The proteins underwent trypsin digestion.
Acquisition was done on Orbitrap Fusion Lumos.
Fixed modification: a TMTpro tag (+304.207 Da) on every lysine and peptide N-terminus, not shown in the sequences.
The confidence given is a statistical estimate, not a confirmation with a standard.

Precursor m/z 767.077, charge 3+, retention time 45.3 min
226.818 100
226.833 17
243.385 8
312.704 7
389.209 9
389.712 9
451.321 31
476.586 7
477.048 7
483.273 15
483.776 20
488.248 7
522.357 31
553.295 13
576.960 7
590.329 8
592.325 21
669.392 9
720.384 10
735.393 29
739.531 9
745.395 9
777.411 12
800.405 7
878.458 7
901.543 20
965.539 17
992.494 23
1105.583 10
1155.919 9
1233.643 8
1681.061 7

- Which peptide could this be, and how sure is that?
  TADQGTNIQTPAQM[Oxidation]AK, probability 0.99

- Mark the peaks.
  451.321 -> y1, 522.357 -> y2, 669.392 -> y3, 965.539 -> y6, 483.273 -> y6 2+, 592.325 -> b3, 720.384 -> b4, 777.411 -> b5, 878.458 -> b6, 992.494 -> b7, 1105.583 -> b8, 1233.643 -> b9, 901.543 -> y6-CH4SO